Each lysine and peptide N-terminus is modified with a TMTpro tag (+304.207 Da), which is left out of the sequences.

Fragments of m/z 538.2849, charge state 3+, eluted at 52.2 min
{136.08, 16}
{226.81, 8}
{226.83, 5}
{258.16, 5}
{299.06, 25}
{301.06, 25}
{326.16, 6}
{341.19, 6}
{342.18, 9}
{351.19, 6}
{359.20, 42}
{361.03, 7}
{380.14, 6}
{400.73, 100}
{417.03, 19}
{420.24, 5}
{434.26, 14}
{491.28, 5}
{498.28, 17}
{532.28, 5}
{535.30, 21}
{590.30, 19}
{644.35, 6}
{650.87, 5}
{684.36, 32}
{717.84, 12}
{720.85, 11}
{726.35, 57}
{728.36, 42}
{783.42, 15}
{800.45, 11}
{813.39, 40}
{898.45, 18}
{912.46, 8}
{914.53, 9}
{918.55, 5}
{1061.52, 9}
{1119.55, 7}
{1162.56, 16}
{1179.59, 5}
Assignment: ETYDVWRPSR
Match confidence: 99%
Modifications: only the fixed ones | Molecular formula: C66[13C]7H110N18[15N]2O21 | Precursor error: -0.1 ppm | Explained intensity: 62%
Annotated peaks:
y(6)++: 400.73
y(3): 359.20
b(4): 813.39
y(5)-NH3: 684.36
b(2): 535.30
y(9)++: 590.30
y(7)-NH3: 898.45
y(4)-NH3: 498.28
y(9)-NH3: 1162.56
Y immonium: 136.08
y(6)-NH3: 783.42
b(1): 434.26
y(6): 800.45
y(3)-NH3: 342.18
y(8)-NH3: 1061.52
b(5): 912.46
internal-TYD: 380.14
y(5)++: 351.19
y(3)-H2O: 341.19
y(9): 1179.59
precursor-H2O+++: 532.28
y(4)++: 258.16

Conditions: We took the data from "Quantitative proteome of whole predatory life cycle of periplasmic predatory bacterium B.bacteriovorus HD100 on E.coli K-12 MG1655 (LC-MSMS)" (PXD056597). Source species: Bdellovibrio bacteriovorus HD100. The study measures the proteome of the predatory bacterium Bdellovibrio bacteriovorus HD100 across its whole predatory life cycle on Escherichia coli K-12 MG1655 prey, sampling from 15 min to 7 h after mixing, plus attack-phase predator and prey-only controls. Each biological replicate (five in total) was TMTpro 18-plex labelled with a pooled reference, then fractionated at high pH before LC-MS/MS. Experimental condition: strain: HD100 and K-12 MG1655; material: cell pellet; genotype: wild type; medium: Ca/HEPES buffer. The proteins were cleaved with trypsin. Data were collected on Orbitrap Fusion Lumos.